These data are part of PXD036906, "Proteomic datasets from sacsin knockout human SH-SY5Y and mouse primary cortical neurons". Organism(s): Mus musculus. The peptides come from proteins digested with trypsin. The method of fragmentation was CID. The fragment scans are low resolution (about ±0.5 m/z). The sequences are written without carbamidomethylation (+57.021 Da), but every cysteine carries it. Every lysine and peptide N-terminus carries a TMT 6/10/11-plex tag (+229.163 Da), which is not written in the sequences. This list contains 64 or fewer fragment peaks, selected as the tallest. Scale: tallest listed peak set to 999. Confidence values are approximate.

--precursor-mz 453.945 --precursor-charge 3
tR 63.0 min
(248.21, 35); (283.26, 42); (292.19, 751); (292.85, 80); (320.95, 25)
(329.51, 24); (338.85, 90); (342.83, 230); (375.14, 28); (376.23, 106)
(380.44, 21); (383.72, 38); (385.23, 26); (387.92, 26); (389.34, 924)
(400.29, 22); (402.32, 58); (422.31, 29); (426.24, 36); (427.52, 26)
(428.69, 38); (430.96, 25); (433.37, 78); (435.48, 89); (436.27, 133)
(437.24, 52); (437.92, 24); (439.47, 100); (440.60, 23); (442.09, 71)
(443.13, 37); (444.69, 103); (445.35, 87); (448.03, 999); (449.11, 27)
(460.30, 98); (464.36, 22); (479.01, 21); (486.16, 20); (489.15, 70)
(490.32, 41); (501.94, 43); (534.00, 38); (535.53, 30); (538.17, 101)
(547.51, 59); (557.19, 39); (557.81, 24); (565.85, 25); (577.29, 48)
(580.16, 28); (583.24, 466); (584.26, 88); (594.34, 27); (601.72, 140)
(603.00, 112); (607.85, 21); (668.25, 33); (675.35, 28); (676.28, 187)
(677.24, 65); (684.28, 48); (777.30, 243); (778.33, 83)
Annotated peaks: y_5++ at 292.19, y_6++ at 342.83, y_3+ at 385.23, b_5++ at 389.34, prec-H2O+++ at 448.03, y_4+ at 486.16, b_3+ at 577.29, y_5+ at 583.24, y_5+ M+1 at 584.26, b_4+ at 676.28, b_4+ M+1 at 677.24, y_6+ at 684.28, b_5+ at 777.30, b_5+ M+1 at 778.33
Proposed peptides:
1. LAYVTPTIPR, near certain
Molecular formula: C61[13C]4H107N14[15N]O16
Calculated mass: 1358.8125 Da
Backbone bonds with an ion: 5 of 9
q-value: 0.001
Protein: Protein phosphatase 1 regulatory subunit 12A (Ppp1r12a, Q9DBR7)
Location: 494-503
Order taken from the database: L1-Y3, I8-R10